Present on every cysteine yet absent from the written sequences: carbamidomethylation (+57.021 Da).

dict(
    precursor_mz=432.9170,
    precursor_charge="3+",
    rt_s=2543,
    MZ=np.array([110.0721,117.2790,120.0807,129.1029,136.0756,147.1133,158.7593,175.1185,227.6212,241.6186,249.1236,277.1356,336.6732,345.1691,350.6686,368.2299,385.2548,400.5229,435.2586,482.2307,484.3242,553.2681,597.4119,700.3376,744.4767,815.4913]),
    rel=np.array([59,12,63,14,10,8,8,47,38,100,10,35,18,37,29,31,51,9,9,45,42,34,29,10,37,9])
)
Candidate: RGMHAFIVPIR (firm)
Modified residues: none
Calculated mass: 1295.7285 Da
Bond coverage: 7 of 10
Protein: Peroxisomal acyl-coenzyme A oxidase 2 (ACOX2, Q99424)
Species: Homo sapiens
Neutral mass: 1295.729 Da
Fragment matches: 110.0721 imm H | 120.0807 imm F | 175.1185 y1 | 241.6186 b4 2+ | 277.1356 b5 2+ | 345.1691 b3 | 350.6686 b6 2+ | 368.2299 y3-NH3 | 385.2548 y3 | 482.2307 b4 | 484.3242 y4 | 553.2681 b5 | 597.4119 y5 | 700.3376 b6 | 744.4767 y6

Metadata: The sample comes from Homo sapiens. Sample details: run type: fraction series; material: kidney cortex biopsy, pooled; fraction: gel slice 11. The peptides result from digestion with trypsin. Instrument used: Q Exactive HF.